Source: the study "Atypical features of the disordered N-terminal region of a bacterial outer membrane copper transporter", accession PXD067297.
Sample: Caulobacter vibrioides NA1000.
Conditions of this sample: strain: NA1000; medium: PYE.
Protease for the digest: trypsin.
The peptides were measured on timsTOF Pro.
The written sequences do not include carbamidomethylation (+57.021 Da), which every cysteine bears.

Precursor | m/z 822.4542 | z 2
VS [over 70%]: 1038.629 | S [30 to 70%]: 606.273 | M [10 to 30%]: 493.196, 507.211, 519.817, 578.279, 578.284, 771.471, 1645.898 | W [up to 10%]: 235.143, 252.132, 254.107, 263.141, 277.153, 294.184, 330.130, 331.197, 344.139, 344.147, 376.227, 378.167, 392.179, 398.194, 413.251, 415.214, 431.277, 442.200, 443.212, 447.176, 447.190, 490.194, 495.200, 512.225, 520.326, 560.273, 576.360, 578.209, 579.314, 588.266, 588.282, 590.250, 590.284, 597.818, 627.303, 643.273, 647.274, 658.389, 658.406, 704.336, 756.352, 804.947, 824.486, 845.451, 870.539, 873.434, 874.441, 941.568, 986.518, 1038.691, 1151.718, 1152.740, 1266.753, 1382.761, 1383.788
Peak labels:
658.389: y6
771.471: y7
870.539: y8
941.568: y9
1038.629: y10
519.817: y10++
1151.718: y11
576.360: y11++
1266.753: y12
263.141: b2
378.167: b3
493.196: b4
606.273: b5
873.434: b8
986.518: b9
413.251: y4-NH3
588.266: b5-H2O
756.352: b7-H2O
235.143: a2
578.279: a5
330.130: int VDD
344.147: int DDL
443.212: int VDDL
874.441: b8 isotope
Putative peptide: YVDDLPAVIDIAAIR [near certain, 99%]
Formula: C75H122N18O23
Error: +0.5 ppm
Bond coverage: 8 of 14
Organism: Caulobacter vibrioides
Precursor neutral mass: 1642.894 Da
Stretches of unproven order: Y1-V2, D10-R15